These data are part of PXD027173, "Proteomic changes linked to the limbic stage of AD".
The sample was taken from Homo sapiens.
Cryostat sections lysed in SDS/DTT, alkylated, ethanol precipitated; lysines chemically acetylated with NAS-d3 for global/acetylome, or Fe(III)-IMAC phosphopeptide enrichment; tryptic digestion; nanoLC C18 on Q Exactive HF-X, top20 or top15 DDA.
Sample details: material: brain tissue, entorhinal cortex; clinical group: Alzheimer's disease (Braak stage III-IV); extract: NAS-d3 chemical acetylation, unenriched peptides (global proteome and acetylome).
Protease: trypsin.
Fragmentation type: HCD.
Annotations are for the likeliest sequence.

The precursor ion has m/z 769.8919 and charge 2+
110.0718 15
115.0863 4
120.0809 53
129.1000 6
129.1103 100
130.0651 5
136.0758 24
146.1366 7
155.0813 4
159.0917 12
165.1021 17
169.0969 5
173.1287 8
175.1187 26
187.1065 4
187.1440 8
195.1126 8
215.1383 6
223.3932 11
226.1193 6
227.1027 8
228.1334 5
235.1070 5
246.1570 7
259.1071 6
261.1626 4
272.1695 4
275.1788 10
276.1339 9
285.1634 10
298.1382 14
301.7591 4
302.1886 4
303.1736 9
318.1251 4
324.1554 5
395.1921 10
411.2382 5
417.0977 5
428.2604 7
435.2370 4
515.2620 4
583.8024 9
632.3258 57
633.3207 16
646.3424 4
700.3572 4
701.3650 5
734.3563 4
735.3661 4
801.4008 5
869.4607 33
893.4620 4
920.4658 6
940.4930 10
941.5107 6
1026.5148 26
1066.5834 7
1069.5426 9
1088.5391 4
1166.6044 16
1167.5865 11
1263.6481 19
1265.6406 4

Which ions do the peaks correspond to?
{"Imm-F": 120.0809, "Imm-W": 159.0917, "y1": 175.1187, "b2-NH3": 259.1071, "b2": 276.1339, "internal-PEA": 298.1382, "internal-PPE": 324.1554, "internal-PPEA": 395.1921, "y4-NH3": 411.2382, "y4": 428.2604, "y8++": 435.2370, "y11++": 583.8024, "y12++": 632.3258, "y6": 701.3650, "y8": 869.4607, "y9": 940.4930, "y10": 1069.5426, "y11": 1166.6044, "y12": 1263.6481}

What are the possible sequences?
FQPPEAPASWPGVR, probability 99%

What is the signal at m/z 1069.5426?
At m/z 1069.5426 the ion is y10, which denotes the last 10 residues (EAPASWPGVR), charge 1+.

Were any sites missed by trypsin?
Missed cleavages: none.

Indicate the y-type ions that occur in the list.
y1, y4, y6, y8, y9, y10, y11 and y12.